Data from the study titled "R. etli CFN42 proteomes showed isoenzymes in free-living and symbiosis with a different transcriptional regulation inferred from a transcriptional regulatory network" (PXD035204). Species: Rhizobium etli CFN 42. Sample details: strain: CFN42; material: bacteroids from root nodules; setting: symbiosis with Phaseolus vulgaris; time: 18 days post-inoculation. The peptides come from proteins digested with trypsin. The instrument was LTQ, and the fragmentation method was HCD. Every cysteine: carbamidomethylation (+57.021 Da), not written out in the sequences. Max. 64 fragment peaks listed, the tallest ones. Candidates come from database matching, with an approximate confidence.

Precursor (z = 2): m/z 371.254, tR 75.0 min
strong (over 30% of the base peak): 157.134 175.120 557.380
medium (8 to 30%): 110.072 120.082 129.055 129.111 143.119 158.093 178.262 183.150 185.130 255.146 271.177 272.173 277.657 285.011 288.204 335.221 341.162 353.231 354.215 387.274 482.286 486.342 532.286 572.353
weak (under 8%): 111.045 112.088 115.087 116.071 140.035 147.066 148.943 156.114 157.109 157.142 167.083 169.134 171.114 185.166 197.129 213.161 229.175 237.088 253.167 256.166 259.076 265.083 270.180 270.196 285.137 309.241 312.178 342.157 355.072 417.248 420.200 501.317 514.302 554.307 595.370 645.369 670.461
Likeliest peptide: AIAVVLR (0.99)
Chemical formula: C34H64N10O8
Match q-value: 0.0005
Measured neutral mass: 740.493 Da
Order not fixed by the main ion series: none
What each peak is:
immonium R-NH3	112.088
int AV-CO	143.119
y1-H2O	157.109
a2	157.134
y1-NH3	158.093
int AV	171.114
y1	175.120
b2	185.130
int VL-CO	185.166
int VL	213.161
b3	256.166
y2-H2O	270.196
y2-NH3	271.177
y2	288.204
y3	387.274
y4	486.342
y5	557.380
y6	670.461